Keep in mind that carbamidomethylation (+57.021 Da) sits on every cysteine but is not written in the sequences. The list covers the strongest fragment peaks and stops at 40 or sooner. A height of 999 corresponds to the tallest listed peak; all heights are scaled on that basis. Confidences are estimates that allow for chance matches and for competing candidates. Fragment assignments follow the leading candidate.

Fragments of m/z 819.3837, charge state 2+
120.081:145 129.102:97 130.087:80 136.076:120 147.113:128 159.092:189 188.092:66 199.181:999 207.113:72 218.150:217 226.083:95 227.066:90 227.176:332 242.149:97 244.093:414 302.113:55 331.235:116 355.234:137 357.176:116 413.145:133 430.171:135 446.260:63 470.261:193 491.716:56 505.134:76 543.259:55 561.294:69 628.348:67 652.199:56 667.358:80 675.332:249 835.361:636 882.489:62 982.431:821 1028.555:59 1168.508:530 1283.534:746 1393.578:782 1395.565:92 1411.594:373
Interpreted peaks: 147.113 y1+; 218.150 y2+; 331.235 y3+; 446.260 y4+; 561.294 y5+; 675.332 y6+; 835.361 y7+; 982.431 y8+; 491.716 y8++; 1168.508 y9+; 1283.534 y10+; 1411.594 y11+; 227.176 b2+; 355.234 b3+; 470.261 b4+; 129.102 y1-H2O+; 130.087 y1-NH3+; 1393.578 y11-H2O+; 199.181 a2+; 242.149 internal-IQ; 244.093 internal-QD; 302.113 internal-DW; 357.176 internal-IQD; 430.171 internal-QDW; 505.134 internal-CNS(fo)D; 543.259 internal-IQDW; 120.081 imm F; 159.092 imm W
Candidates, best first:
#1 LIQDWFCNS(fo)DIAK [highly likely, 90%]
Molecular formula: C73H108N18O23S
Share of listed intensity explained: 89%
Backbone bonds with an ion: 11 of 12
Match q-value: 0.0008

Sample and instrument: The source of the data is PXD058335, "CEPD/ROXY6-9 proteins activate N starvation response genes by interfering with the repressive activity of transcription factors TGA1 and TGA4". The sample material stems from Arabidopsis thaliana. Recorded for this sample: strain: Col-0; material: root; treatment: biotin 150 µM, 1 h; extract: streptavidin pull-down of biotinylated proteins. The protein sample was treated with trypsin for digestion. The spectra were recorded on Q Exactive HF. The peak lists were processed by MaxQuant, which moves fragments of known charge to their 1+ m/z.